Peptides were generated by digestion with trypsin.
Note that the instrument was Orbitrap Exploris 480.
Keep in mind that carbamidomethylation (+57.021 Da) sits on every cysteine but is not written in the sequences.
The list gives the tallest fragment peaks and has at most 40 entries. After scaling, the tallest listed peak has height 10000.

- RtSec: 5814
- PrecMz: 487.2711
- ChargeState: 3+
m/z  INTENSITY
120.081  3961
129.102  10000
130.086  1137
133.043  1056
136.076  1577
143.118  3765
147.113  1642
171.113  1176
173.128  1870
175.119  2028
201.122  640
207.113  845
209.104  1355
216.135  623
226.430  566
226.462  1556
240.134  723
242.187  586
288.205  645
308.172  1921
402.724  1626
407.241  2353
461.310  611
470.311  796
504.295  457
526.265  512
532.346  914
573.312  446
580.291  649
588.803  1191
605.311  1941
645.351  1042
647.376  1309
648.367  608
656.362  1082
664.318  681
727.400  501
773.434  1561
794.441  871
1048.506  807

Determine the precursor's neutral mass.
(m/z − 1.00728) × 3 = 1458.791 Da.

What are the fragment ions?
y1-H2O at 129.102, y1-NH3 at 130.086, Imm-C(cam) at 133.043, a2 at 143.118, y1 at 147.113, b2 at 171.113, y7²⁺ at 402.724, y10-NH3²⁺ at 580.291, y10²⁺ at 588.803, y5 at 605.311, y11²⁺ at 645.351, b6 at 656.362, b7 at 727.400, y9 at 1048.506

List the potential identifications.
{"GLLKEDAKGCLQK": 0.99}

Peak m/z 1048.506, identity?
m/z 1048.506, ion y9, the last 9 residues (EDAKGCLQK), charge 1+.

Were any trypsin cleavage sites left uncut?
Number missed: 2, directly after K4 and K8.